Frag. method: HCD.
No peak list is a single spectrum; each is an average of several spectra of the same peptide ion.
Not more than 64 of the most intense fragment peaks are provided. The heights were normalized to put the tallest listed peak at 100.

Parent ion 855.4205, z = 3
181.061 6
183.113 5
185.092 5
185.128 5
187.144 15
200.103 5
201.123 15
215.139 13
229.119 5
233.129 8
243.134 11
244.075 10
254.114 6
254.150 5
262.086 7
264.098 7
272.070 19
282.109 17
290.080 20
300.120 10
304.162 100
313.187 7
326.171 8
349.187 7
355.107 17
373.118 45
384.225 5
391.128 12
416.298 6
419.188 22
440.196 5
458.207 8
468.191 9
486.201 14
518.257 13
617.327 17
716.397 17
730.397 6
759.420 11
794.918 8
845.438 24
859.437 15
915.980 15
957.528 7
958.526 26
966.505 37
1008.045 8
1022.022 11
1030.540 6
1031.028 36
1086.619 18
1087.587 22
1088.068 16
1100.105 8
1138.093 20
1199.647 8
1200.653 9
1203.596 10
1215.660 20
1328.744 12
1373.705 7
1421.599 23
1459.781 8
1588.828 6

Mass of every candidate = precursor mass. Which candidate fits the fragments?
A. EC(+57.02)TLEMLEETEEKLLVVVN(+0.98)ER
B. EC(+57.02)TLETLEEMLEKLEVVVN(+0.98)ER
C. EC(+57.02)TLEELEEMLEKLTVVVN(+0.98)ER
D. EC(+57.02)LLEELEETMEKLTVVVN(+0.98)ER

Answer: B
Totals of matched b and y ions: 12 for A, 21 for B, 12 for C and 7 for D.

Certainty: confident
Fragment annotation: 304.162 is y2 | 419.188 is y3 | 518.257 is y4 | 617.327 is y5 | 716.397 is y6 | 845.438 is y7 | 958.526 is y8 | 1086.619 is y9 | 1215.660 is y10 | 1328.744 is y11 | 1459.781 is y12 | 730.397 is y12++ | 1588.828 is y13 | 794.918 is y13++ | 859.437 is y14++ | 915.980 is y15++ | 966.505 is y16++ | 1031.028 is y17++ | 1138.093 is y19++ | 290.080 is b2 | 391.128 is b3 | 1022.022 is y17-H2O++ | 272.070 is b2-H2O | 373.118 is b3-H2O | 486.201 is b4-H2O | 262.086 is a2 | 187.144 is int TL-CO | 201.123 is int EV-CO | 215.139 is int TL | 229.119 is int EV | 243.134 is int LE